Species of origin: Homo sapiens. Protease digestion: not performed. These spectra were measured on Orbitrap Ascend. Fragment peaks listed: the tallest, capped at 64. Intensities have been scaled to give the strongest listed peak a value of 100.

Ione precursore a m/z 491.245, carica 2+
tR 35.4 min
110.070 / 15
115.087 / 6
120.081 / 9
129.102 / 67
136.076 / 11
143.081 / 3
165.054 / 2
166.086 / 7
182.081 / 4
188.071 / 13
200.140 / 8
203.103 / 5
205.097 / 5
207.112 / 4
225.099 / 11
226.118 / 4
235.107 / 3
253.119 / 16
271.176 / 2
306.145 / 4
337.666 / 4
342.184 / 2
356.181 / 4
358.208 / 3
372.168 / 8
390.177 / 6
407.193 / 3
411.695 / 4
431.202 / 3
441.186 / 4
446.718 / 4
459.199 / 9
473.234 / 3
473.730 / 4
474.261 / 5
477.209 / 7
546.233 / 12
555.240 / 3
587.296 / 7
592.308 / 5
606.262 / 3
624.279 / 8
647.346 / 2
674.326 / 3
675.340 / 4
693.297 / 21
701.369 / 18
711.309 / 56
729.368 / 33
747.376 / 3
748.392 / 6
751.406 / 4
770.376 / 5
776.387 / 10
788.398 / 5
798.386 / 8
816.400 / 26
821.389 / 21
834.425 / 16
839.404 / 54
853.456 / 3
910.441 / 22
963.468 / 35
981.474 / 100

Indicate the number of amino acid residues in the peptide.
It has 9 residues.

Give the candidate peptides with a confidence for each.
- AAKSFSHSF - 99%

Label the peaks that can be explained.
* 981.474 = precursor
* 711.309 = y6
* 839.404 = y7
* 729.368 = b7
* 816.400 = b8
* 910.441 = y8
* 693.297 = y6-18
* 821.389 = y7-18
* 701.369 = a7
* 253.119 = y2
* 110.070 = Imm-H
* 225.099 = internal SH
* 120.081 = Imm-F
* 459.199 = y4-18
* 200.140 = internal AK
* 372.168 = y3-18
* 798.386 = b8-18
* 624.279 = y5
* 477.209 = y4
* 166.086 = y1
* 390.177 = y3
* 115.087 = a2
* 592.308 = b6
* 446.718 = y8-18^2+
* 356.181 = b7-18^2+
* 411.695 = y7-17^2+
* 358.208 = b4
* 606.262 = y5-18
* 143.081 = b2
* 235.107 = y2-18
* 271.176 = b3

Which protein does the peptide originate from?
Nuclear cap-binding protein subunit 1 (NCBP1, Q09161), residues 555 to 563.

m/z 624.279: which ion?
m/z 624.279 is identified as y5, representing the last 5 residues (FSHSF), charge 1+.

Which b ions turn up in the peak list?
b2, b3, b4, b6, b7 and b8.

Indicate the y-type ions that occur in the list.
y1, y2, y3, y4, y5, y6, y7 and y8.